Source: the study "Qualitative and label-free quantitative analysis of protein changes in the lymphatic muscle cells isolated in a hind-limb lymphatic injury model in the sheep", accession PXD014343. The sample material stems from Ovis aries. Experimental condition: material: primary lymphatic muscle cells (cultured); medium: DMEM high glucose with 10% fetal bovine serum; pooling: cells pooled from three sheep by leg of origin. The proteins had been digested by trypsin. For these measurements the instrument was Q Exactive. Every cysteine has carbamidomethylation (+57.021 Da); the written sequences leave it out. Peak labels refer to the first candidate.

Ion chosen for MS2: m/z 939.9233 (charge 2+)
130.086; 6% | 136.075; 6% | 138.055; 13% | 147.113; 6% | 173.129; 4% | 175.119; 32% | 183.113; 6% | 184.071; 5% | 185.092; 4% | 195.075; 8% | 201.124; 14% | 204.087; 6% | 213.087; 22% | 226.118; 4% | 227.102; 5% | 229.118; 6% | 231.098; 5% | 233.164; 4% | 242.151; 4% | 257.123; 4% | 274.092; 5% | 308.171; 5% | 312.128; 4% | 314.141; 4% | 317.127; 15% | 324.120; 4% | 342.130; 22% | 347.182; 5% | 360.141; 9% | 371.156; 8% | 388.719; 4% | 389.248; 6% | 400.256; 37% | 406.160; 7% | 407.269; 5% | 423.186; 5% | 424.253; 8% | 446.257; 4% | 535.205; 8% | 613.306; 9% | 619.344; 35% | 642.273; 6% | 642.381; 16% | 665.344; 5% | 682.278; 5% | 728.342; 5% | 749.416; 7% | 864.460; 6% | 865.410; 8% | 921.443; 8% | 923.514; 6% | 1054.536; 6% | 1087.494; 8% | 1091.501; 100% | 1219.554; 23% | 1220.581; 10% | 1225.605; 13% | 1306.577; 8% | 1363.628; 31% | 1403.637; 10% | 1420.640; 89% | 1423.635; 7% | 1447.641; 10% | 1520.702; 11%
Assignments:
175.119 → y1 +R
389.248 → y3 +TL
619.344 → y5 +TE
865.410 → y7 +MD
1091.501 → y9 +PE
1219.554 → y11 +GA
1306.577 → y12 +S
1363.628 → y13 +G
1420.640 → y14 +G
231.098 → b2 +ET
360.141 → b3 +E
1403.637 → y14-NH3
213.087 → b2-H2O
342.130 → b3-H2O
642.273 → b7-H2O
201.124 → int EV-CO
226.118 → int GAP
227.102 → int PE
229.118 → int EV
Sequence: ETEVGGSGAPEMDTETLR
Confidence: near certain, 99%
Mods: none | Share of listed intensity explained: 56% | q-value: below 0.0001 | Residues the ladder does not order: E1-T2, G8-A9, P10-E11, M12-D13, T14-E15, T16-L17